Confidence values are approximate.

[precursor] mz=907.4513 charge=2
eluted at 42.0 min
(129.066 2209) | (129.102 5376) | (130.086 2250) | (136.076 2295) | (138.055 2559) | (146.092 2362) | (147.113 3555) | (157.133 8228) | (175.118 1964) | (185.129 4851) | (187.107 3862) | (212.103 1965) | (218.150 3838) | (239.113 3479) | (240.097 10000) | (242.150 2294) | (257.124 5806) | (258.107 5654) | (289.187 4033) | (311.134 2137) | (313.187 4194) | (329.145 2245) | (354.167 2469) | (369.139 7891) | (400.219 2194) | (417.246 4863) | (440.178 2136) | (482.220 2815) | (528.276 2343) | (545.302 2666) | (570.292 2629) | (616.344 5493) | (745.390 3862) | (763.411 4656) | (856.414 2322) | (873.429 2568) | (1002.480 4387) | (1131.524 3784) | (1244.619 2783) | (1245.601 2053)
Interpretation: ALQQELEEQEAQQAAK - firm, 99%
Molecular formula: C75H124N22O30 | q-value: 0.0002
Marked peaks:
- int. QE-H2O, 240.10
- a2, 157.13
- int. QQ, 257.12
- int. QE, 258.11
- y6, 616.34
- y1-H2O, 129.10
- y4, 417.25
- b2, 185.13
- y9, 1002.48
- b3, 313.19
- y3, 289.19
- y7, 745.39
- y2, 218.15
- y10, 1131.52
- y1, 147.11
- y11, 1244.62
- y5, 545.30
- b5, 570.29
- y8, 873.43
- y5-NH3, 528.28
- y8-NH3, 856.41
- int. LQ, 242.15
- y1-NH3, 130.09
- int. QEA, 329.15
- y4-NH3, 400.22
- int. QEA-H2O, 311.13

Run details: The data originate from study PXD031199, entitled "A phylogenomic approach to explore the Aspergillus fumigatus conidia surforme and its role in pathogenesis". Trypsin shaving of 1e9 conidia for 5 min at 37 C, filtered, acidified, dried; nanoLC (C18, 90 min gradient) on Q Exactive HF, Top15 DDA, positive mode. The peptides result from digestion with trypsin. These spectra were measured on Q Exactive HF.